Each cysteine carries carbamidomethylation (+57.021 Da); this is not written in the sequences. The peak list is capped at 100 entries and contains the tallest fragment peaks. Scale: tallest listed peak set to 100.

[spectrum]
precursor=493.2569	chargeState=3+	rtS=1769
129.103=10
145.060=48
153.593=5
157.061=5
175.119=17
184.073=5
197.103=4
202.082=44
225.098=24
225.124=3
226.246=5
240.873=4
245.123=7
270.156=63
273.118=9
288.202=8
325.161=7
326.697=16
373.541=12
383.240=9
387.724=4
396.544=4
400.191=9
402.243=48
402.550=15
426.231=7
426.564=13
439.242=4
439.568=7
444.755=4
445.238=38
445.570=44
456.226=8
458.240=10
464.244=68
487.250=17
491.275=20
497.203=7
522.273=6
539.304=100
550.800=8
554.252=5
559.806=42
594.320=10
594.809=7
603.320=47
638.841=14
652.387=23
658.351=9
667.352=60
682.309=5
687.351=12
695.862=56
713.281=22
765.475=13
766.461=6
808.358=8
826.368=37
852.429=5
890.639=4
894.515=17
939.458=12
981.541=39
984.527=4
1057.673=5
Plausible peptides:
#1 SGGASHSELIHNLR [firm, 99%]
Theoretical neutral mass: 1476.7433 Da
Bond coverage: 13 of 13
Source protein: Protein-L-isoaspartate(D-aspartate) O-methyltransferase (PCMT1, P22061)
Position in protein: 5-18
Measured neutral mass: 1476.749 Da
Residues whose order the peaks leave open: none
Peak labels: y1 = 175.119 | y2 = 288.202 | y3 = 402.243 | y4 = 539.304 | y4++ = 270.156 | y5 = 652.387 | y5++ = 326.697 | y6 = 765.475 | y6++ = 383.240 | y7 = 894.515 | y8 = 981.541 | y8++ = 491.275 | y9++ = 559.806 | y10++ = 603.320 | y11++ = 638.841 | y11+++ = 426.231 | y12++ = 667.352 | y12+++ = 445.238 | y13++ = 695.862 | y13+++ = 464.244 | b2 = 145.060 | b3 = 202.082 | b4 = 273.118 | b6 = 497.203 | b8 = 713.281 | b9 = 826.368 | b10 = 939.458 | y4-NH3 = 522.273 | y7-NH3++ = 439.242 | y9-H2O++ = 550.800 | y10-H2O++ = 594.320 | y10-NH3++ = 594.809 | y12-H2O++ = 658.351 | y13-NH3++ = 687.351 | b3-H2O = 184.073 | b9-H2O = 808.358 | a4 = 245.123 | precursor-H2O+++ = 487.250 | internal-SH-CO = 197.103 | internal-SH = 225.098 | y12+++ isotope = 445.570

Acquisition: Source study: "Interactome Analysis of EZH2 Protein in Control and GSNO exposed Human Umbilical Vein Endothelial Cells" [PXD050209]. Taxon: Homo sapiens. Sample conditions: strain: HUVEC; material: endothelial cell lysate; extract: EZH2 immunoprecipitate; treatment: GSNO; dose: 100 µM. Digestion protease: trypsin. MS2 spectra: HCD, acquired on Orbitrap Exploris 240.